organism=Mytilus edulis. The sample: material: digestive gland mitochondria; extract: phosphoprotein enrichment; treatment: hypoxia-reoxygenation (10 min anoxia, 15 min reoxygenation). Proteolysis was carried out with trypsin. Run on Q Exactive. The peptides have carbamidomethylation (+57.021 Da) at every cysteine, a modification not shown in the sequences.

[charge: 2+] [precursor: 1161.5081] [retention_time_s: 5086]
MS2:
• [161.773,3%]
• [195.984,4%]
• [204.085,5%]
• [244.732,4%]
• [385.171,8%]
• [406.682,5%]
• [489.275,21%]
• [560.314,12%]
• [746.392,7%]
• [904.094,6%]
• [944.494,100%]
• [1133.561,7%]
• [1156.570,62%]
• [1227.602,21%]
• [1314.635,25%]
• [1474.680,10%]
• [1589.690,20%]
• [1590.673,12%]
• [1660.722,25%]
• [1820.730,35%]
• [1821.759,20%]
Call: TATEVCADCSAPDPTWASINR
Assignment confidence: firm, 99%
Alternatives: nothing close
PTMs: only the fixed ones; Chemical formula: C95H148N28O36S2; Error: -1.5 ppm; Explained intensity: 75%; Bond coverage: 10 of 20; Protein: ARF GTPase-activating protein GIT1,ARF GTPase-activating protein GIT2 (MEDL_49885, A0A8S3TU56); Neutral mass: 2321.002 Da; Order not shown by the fragments: T1-C6, P12-D13, P14-T15, S18-R21
Fragment assignments: y4 at 489.28, y5 at 560.31, y6 at 746.39, y8 at 944.49, y10 at 1156.57, y11 at 1227.60, y12 at 1314.64, y13 at 1474.68, y14 at 1589.69, y15 at 1660.72, b4-H2O at 385.17